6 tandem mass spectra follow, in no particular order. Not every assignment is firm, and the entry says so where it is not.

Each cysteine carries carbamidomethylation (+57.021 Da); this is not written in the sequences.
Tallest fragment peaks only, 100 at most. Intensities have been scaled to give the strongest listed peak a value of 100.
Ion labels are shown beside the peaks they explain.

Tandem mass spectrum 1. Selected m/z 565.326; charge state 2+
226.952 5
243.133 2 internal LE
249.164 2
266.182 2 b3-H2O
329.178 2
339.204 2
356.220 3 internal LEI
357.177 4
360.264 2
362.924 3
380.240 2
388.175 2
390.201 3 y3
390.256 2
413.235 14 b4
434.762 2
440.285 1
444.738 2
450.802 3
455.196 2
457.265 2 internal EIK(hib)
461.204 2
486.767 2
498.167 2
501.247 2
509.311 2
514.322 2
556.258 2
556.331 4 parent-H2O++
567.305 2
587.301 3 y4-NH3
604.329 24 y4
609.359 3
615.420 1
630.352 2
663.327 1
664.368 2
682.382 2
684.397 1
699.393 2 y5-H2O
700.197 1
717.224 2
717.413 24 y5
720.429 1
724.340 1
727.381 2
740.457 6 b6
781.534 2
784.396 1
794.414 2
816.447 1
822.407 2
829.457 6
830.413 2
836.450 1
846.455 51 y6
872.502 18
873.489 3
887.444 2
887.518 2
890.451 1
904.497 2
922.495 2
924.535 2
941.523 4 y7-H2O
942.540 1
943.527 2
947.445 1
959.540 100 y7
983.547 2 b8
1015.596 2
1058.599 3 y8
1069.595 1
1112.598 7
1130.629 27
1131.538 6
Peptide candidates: {"AVLEIK(hib)NEK": "90%"}
Matched intensity: 59% | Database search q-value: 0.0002 | Observed mass: 1128.637 Da

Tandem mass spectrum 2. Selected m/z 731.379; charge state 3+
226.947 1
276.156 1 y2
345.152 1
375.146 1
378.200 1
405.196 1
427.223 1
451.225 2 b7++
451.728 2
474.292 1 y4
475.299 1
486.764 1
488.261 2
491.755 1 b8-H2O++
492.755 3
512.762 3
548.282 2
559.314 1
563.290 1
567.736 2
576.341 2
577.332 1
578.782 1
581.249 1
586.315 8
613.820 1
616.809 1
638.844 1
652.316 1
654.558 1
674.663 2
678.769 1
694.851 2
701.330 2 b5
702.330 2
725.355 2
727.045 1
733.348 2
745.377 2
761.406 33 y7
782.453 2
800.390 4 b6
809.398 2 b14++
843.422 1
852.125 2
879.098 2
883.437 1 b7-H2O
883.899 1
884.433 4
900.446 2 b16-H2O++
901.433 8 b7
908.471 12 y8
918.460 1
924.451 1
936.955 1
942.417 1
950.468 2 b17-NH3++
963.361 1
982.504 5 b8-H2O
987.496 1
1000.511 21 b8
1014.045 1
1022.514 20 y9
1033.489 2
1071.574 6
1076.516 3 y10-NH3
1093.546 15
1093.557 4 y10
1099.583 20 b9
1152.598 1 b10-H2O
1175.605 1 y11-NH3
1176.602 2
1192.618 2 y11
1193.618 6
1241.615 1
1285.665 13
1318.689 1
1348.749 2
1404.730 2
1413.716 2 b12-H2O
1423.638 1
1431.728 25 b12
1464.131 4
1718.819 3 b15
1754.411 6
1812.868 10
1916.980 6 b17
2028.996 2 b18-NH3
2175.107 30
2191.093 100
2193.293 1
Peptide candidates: {"EGHK(hib)YVTVVANFGETVVEK": "85%"}
Matched intensity: 40% | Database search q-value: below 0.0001 | Observed mass: 2191.115 Da

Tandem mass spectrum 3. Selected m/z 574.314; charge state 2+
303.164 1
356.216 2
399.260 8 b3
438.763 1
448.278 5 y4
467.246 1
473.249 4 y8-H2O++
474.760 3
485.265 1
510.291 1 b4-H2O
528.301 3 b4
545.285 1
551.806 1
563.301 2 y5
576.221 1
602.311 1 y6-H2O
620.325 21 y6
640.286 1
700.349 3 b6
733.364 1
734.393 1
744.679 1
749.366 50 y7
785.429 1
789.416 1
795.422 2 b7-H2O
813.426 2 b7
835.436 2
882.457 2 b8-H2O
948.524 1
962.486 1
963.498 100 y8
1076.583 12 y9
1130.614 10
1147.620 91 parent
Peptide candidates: {"AIK(hib)EGDLSTK": "90%"}
Matched intensity: 89% | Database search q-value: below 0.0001 | Observed mass: 1146.613 Da

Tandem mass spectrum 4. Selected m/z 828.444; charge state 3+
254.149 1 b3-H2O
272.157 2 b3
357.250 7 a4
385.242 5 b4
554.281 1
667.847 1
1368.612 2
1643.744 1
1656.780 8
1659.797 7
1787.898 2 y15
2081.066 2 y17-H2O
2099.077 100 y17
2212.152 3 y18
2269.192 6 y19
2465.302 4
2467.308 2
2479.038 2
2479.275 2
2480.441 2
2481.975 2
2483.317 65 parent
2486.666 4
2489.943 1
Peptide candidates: {"LTGIPK(hib)DLPETLNELHLDHNK": "35%"}
Observed mass: 2482.310 Da

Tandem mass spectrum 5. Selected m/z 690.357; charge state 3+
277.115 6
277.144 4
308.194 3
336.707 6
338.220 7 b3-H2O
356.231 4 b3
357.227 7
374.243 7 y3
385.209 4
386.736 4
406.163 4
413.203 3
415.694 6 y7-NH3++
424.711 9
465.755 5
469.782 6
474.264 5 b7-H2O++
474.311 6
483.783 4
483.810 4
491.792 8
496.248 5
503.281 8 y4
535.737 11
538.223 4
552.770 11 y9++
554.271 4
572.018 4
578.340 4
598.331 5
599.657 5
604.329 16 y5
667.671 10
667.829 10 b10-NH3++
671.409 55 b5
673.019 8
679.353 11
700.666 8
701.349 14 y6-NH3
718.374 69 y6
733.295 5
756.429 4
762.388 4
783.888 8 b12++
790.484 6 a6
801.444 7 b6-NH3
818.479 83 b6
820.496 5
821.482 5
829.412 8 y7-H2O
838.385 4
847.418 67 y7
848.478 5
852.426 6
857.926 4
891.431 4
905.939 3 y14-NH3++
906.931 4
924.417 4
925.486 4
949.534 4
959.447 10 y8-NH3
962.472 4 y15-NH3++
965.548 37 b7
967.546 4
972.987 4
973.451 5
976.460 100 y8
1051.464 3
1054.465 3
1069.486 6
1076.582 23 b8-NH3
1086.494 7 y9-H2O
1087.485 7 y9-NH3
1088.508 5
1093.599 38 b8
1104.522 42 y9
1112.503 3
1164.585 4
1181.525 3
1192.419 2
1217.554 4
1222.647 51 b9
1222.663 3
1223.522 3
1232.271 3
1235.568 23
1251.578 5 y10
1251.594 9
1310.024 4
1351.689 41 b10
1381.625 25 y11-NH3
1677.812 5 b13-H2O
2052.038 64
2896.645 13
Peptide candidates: {"KINTK(hib)FFQEENTENLK": "90%"}
Matched intensity: 67% | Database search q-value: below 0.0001 | Observed mass: 2068.049 Da

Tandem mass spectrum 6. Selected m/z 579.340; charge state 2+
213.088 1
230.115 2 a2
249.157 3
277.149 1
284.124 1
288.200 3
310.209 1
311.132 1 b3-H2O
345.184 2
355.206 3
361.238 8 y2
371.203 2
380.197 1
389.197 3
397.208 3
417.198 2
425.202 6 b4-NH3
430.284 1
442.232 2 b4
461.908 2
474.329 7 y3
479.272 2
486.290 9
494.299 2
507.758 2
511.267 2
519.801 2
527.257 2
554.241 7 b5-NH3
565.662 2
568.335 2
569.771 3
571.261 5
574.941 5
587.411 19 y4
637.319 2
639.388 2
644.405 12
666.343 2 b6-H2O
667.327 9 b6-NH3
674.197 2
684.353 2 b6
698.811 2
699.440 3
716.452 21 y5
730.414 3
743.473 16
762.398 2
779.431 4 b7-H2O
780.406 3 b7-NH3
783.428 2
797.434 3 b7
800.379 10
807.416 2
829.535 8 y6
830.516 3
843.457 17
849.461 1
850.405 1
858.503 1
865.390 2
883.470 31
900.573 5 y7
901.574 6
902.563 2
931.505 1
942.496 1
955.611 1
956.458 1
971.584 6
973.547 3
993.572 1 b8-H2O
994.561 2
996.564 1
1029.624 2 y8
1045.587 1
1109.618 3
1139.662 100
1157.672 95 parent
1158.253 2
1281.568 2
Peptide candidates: {"QEALELIK(hib)K": "85%", "QEALELIKK(hib)": "5%"}
The peaks do not settle the modification site.
Matched intensity: 40% | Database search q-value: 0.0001 | Observed mass: 1156.665 Da

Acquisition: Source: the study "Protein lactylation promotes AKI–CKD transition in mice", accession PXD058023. The sample analysed here came from Mus musculus. Protease used: trypsin. The measurements were made on timsTOF Pro. Where isotope peaks gave a fragment's charge, it was converted to its singly charged m/z.